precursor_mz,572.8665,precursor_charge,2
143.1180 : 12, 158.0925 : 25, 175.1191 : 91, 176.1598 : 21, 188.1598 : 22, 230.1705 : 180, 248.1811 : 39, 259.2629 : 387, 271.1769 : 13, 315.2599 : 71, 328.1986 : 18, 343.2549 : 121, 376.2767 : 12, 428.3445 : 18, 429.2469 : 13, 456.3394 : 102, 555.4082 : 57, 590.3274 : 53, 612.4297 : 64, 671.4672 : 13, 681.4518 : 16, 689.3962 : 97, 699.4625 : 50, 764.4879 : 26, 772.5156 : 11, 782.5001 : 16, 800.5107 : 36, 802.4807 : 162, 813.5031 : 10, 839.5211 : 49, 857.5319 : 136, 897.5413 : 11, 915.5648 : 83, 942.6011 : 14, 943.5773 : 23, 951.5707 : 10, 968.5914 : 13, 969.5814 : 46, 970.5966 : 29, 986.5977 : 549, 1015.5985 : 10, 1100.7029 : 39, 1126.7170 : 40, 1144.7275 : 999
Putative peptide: [TMT6plex]-LIVGSTGIR (99%)
Chemical formula: C48[13C]4H94N13[15N]O14 | Theoretical neutral mass: 1143.7178 Da | Precursor mass error: +0.5 ppm | Share of listed intensity explained: 63% | Backbone bonds with an ion: 8 of 8 | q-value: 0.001 | Species: Bacillus subtilis | Measured neutral mass: 1143.718 Da | Peptide ends: one end was not made by the enzyme | Order taken from the database: none
Peak labels: 158.09: y1-NH3, 175.12: y1, 230.17: intact tag, 271.18: y2-NH3, 315.26: a1, 328.20: y3-NH3, 343.25: b1, 428.34: a2, 429.25: y4-NH3, 456.34: b2, 555.41: b3, 590.33: y6, 612.43: b4, 671.47: a5, 681.45: b5-H2O, 689.40: y7, 699.46: b5, 772.52: a6, 782.50: b6-H2O, 800.51: b6, 802.48: y8, 839.52: b7-H2O, 857.53: b7, 1144.73: precursor

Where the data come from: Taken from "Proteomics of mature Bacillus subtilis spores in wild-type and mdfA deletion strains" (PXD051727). Sample origin: Bacillus subtilis PY79. Sample details: strain: PY79; material: mature spores; extract: high pH reversed-phase peptide fraction; fraction: 7. Digest: trypsin. Source instrument: Orbitrap Fusion.